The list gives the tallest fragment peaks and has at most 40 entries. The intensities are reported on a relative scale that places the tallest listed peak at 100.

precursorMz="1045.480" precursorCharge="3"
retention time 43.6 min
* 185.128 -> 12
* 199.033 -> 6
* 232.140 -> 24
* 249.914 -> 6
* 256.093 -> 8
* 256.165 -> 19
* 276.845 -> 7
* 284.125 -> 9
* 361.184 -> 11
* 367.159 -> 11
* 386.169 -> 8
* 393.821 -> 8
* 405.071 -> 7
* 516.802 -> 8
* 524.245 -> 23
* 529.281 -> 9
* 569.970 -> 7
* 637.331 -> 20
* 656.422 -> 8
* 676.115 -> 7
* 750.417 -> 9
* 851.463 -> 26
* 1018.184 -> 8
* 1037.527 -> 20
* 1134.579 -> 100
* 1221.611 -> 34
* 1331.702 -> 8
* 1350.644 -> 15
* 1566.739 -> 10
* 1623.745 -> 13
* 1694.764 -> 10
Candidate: ALAAGADSVM[+15.9949]M[+15.9949]GSVFAGTDESPGETILYEGR
Estimated confidence: 99%
Lower-ranked matches: nothing close
Matched intensity: 73%
Source protein: Inosine-5'-monophosphate dehydrogenase (guaB, Q8KCW4)
Protein positions: 353-383
Precursor neutral mass: 3133.418 Da
Residues the ladder does not order: A1-L2, A4-A16, T18-D19, G23-E24, G30-R31
What each peak is:
1134.579 y10
1221.611 y11
851.463 y7
232.140 y2
524.245 y4
637.331 y5
1037.527 y9
256.165 b3
1350.644 y12
1623.745 y15
185.128 b2
361.184 y3
1566.739 y14
284.125 int(PGE)
750.417 y6

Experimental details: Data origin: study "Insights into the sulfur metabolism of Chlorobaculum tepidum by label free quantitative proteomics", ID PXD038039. The sample derives from Chlorobaculum tepidum TLS. Experimental condition: material: extracellular sulfur globules; time: 20 hours post incubation. The protease used was trypsin. For these spectra the fragmentation method was HCD.